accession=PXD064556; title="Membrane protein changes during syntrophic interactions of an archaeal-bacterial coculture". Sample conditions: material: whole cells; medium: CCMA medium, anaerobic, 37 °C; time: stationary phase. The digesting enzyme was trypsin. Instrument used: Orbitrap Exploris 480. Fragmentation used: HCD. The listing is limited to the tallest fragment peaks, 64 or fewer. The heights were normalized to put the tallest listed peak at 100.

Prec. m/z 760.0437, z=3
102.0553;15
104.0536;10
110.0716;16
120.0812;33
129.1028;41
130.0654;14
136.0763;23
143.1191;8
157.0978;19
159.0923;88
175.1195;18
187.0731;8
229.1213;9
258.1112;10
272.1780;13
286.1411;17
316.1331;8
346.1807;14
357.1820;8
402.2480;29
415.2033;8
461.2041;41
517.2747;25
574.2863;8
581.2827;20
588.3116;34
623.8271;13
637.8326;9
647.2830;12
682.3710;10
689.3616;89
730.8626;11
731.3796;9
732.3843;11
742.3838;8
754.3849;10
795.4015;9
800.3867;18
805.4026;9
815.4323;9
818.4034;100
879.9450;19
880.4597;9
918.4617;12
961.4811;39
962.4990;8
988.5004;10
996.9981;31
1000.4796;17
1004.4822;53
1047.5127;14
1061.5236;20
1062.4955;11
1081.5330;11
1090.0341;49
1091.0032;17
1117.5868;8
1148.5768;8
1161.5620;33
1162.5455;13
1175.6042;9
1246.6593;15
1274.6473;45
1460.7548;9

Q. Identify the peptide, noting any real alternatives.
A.
* VGEAYERLENLWETADLNR: 0.99

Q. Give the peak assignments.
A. 102.0553 E immonium, 129.1028 a2, 136.0763 Y immonium, 157.0978 b2, 159.0923 W immonium, 175.1195 y1, 187.0731 internal GE, 229.1213 internal DL, 258.1112 internal GEA, 286.1411 b3, 316.1331 internal WE, 357.1820 b4, 402.2480 y3, 517.2747 y4, 581.2827 b10 2+, 588.3116 y5, 637.8326 b11 2+, 689.3616 y6, 730.8626 b12 2+, 800.3867 y7-H2O, 815.4323 y13 2+, 818.4034 y7, 879.9450 y14 2+, 918.4617 b8, 961.4811 y15 2+, 996.9981 y16 2+, 1004.4822 y8, 1047.5127 b9, 1061.5236 y17 2+, 1090.0341 y18 2+, 1161.5620 b10, 1274.6473 b11

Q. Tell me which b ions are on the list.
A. b2, b3, b4, b8, b9, b10, b11 and b12.

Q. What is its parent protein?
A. F420-dependent formate dehydrogenase 2 subunit alpha (fdhA2, F1SVN3, Methanococcus maripaludis), residues 350 to 368.

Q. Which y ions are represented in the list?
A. y1, y3, y4, y5, y6, y7, y8, y13, y14, y15, y16, y17 and y18.